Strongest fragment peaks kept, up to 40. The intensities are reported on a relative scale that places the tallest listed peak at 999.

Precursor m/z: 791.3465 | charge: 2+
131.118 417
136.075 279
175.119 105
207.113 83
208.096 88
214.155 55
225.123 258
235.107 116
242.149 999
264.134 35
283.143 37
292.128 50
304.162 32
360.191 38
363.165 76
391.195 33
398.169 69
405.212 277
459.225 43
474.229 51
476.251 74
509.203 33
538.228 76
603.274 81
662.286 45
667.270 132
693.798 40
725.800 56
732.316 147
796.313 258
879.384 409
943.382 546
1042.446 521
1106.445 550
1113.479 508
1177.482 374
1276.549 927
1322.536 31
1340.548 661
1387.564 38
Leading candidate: LQYAYFEEM[Oxidation]SER
Match probability: 0.99
Elemental formula: C70H100N16O24S
Theoretical neutral mass: 1580.6817 Da
Error: -2.1 ppm
Share of listed intensity explained: 91%
Bonds covered: 10 of 11
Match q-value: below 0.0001
Source protein: Pre-mRNA-processing factor 39 (SMACR_04574, A0A8S9A5R6)
Species: Sordaria macrospora
Stretches of unproven order: L1-Q2
Peak assignments: 242.149 is b2; 1276.549 is y10-CH4SO; 1340.548 is y10; 1106.445 is y8; 943.382 is y7; 1042.446 is y8-CH4SO; 1113.479 is y9-CH4SO; 879.384 is y7-CH4SO; 1177.482 is y9; 136.075 is imm(Y); 405.212 is b3; 225.123 is b2-NH3; 796.313 is y6; 732.316 is y6-CH4SO; 667.270 is y5; 235.107 is internal YA; 175.119 is y1; 207.113 is internal YA-CO; 603.274 is y5-CH4SO; 538.228 is y4; 363.165 is internal QYA; 476.251 is b4; 398.169 is internal YAY; 725.800 is y11-H2O++; 214.155 is a2; 474.229 is y4-CH4SO; 292.128 is internal QY; 459.225 is b4-NH3; 264.134 is internal QY-CO; 391.195 is y3; 304.162 is y2; 1322.536 is y10-H2O

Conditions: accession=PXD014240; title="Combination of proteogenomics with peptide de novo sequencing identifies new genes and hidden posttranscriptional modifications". The sample derives from Sordaria macrospora. The sample: strain: R19027 (wild type); genotype: wild type; genome: PRJNA391581; material: mycelium; time: 7 days; medium: BMM liquid medium; method: trypsin digestion, pH 8. The digest was prepared with trypsin.